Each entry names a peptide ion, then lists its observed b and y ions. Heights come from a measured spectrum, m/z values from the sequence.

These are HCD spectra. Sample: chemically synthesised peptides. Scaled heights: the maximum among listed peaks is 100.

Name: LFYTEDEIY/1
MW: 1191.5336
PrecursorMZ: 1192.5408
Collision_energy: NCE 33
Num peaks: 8
182.081 4 y1
261.160 100 b2
295.165 5 y2
424.223 24 b3
525.271 14 b4
654.313 4 b5
769.340 9 b6
898.383 4 b7

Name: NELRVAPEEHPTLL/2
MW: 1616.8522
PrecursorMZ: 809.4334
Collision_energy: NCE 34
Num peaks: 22
132.102 1 y1
244.093 7 b2
245.186 17 y2
346.234 4 y3
357.177 3 b3
443.286 39 y4
455.243 1 b8^2
513.278 7 b4
519.764 2 b9^2
580.345 2 y5
588.294 50 b10^2
612.346 3 b5
636.820 9 b11^2
683.383 20 b6
687.344 18 b12^2
709.388 1 y6
743.886 7 b13^2
780.436 1 b7
909.479 25 b8
935.483 4 y8
1038.521 100 b9
1175.580 70 b10

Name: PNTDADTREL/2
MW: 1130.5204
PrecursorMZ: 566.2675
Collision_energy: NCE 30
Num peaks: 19
132.102 2 y1
212.103 97 b2
313.151 23 b3
417.246 7 y3
428.178 19 b4
436.199 4 b8^2
460.720 1 y8^2
499.215 5 b5
500.720 14 b9^2
517.741 3 y9^2
518.293 88 y4
614.242 18 b6
633.320 29 y5
704.357 54 y6
819.384 47 y7
871.390 2 b8
920.432 100 y8
1000.433 2 b9
1034.475 70 y9

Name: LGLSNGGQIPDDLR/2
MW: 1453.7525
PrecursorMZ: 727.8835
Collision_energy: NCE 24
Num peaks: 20
171.113 1 b2
175.119 3 y1
284.197 3 b3
288.203 12 y2
371.229 3 b4
403.230 3 y3
485.272 3 b5
518.257 1 y4
586.289 5 y11^2
615.310 64 y5
642.831 6 y12^2
671.341 3 y13^2
728.394 100 y6
840.457 15 b9
856.452 4 y7
913.474 10 y8
970.495 14 y9
1084.538 9 y10
1167.564 3 b12
1171.570 8 y11

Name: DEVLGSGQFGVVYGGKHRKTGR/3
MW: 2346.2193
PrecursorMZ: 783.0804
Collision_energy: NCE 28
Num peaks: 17
175.119 7 y1
245.077 53 b2
344.145 36 b3
457.229 3 b4
514.251 3 b5
580.326 4 y10^2
601.283 1 b6
629.860 5 y11^2
707.905 11 y13^2
781.439 13 y14^2
845.468 6 y15^2
873.979 21 y16^2
917.495 19 y17^2
946.006 100 y18^2
996.581 3 y9
1002.548 43 y19^2
1052.082 7 y20^2

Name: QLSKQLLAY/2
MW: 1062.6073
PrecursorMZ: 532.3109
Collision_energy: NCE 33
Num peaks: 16
182.081 100 y1
242.150 11 b2
253.118 49 y2
329.182 1 b3
349.713 3 b6^2
366.202 2 y3
406.255 1 b7^2
441.774 2 b8^2
457.277 11 b4
585.336 3 b5
607.345 1 y5
698.420 10 b6
735.440 2 y6
811.504 5 b7
822.472 7 y7
882.541 3 b8

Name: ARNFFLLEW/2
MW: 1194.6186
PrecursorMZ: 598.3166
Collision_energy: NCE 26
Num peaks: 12
205.097 58 y1
334.140 15 y2
375.208 5 b6^2
431.750 5 b7^2
447.224 5 y3
489.257 3 b4
496.272 3 b8^2
560.308 2 y4
636.325 12 b5
749.409 43 b6
862.493 74 b7
991.536 100 b8

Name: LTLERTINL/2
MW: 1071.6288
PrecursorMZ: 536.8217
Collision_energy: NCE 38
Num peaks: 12
132.102 9 y1
215.139 25 b2
246.145 11 y2
457.266 1 b4
613.367 12 b5
616.378 15 y5
714.414 18 b6
745.420 48 y6
827.499 12 b7
858.504 100 y7
941.541 16 b8
959.552 58 y8

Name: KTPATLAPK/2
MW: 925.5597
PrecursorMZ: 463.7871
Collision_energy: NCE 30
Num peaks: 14
147.113 5 y1
230.150 17 b2
244.166 23 y2
315.203 6 y3
349.216 32 y7^2
390.734 2 b8^2
399.740 3 y8^2
428.287 2 y4
529.334 5 y5
600.372 5 y6
683.409 4 b7
697.424 100 y7
780.461 5 b8
798.472 19 y8

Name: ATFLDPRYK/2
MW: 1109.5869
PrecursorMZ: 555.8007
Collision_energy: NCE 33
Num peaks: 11
147.113 1 y1
173.092 6 b2
282.169 2 y4^2
320.160 2 b3
396.224 2 y6^2
469.758 8 y7^2
520.282 3 y8^2
563.330 100 y4
678.357 7 y5
791.441 7 y6
938.509 8 y7

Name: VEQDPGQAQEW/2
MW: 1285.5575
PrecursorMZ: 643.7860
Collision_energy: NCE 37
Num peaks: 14
205.097 100 y1
229.118 45 b2
334.140 13 y2
357.177 16 b3
462.198 3 y3
472.204 36 b4
533.235 4 y4
569.257 3 b5
626.278 17 b6
754.337 28 b7
815.368 18 y7
825.374 18 b8
953.432 5 b9
1082.475 1 b10

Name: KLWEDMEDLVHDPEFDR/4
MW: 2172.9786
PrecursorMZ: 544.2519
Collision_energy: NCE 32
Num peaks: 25
175.119 20 y1
242.186 6 b2
290.146 5 y2
332.158 5 y5^2
336.671 2 b5^2
428.266 12 b3
437.214 22 y3
458.201 59 y7^2
507.736 27 y8^2
557.308 9 b4
564.278 16 y9^2
566.257 3 y4
621.791 60 y10^2
663.310 100 y5
672.335 70 b5
686.312 35 y11^2
751.833 5 y12^2
756.345 3 b12^2
778.337 30 y6
803.376 23 b6
809.346 2 y13^2
915.396 29 y7
932.418 2 b7
1014.464 5 y8
1047.445 6 b8